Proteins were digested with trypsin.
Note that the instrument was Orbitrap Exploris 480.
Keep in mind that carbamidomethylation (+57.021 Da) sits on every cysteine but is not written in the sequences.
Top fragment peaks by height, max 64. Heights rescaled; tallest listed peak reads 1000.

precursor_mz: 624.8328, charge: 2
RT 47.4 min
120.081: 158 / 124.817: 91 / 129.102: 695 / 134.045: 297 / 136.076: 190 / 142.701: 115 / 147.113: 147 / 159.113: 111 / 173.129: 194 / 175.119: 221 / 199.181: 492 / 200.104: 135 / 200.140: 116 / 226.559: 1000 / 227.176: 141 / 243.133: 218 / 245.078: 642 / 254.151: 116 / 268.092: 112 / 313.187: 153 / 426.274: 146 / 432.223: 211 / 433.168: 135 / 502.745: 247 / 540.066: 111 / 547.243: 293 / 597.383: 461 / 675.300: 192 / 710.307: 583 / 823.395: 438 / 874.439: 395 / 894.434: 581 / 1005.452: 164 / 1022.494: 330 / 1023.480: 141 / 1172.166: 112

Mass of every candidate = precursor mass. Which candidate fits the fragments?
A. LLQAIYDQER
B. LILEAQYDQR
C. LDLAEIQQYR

It's A: LLQAIYDQER. Tally of matched b and y ions: 9 for A, 3 for B and 1 for C.

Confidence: 0.99
Peak annotations: y5 (710.307); y7 (894.434); a2 (199.181); y6 (823.395); y8 (1022.494); y4 (547.243); y8-H2O++ (502.745); y1 (175.119); y3 (432.223); Y immonium (136.076); y8-NH3 (1005.452); internal LQA (313.187); b4 (426.274); b2 (227.176); internal QA (200.104)